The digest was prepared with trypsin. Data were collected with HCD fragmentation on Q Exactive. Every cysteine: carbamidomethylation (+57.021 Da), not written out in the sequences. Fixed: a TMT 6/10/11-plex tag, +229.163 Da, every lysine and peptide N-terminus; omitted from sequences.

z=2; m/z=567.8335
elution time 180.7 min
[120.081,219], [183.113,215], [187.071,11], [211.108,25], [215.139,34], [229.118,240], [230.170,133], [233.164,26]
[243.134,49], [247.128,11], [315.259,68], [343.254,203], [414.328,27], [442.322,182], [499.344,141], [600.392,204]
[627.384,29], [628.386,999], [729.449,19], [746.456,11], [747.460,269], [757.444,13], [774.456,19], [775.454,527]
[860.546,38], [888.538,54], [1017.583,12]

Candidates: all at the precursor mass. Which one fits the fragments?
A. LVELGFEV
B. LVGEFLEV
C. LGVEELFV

Candidate B. b and y ions that find a matching peak: 5 for A, 8 for B and 5 for C.

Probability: 0.99
Peak annotations: 120.081 = F immonium; 187.071 = internal GE; 215.139 = internal LE-CO; 229.118 = y2-H2O; 230.170 = cleaved tag; 243.134 = internal LE; 247.128 = y2; 315.259 = a1; 343.254 = b1; 414.328 = a2; 442.322 = b2; 499.344 = b3; 600.392 = a4; 628.386 = b4; 747.460 = a5; 757.444 = b5-H2O; 775.454 = b5; 860.546 = a6; 888.538 = b6; 1017.583 = b7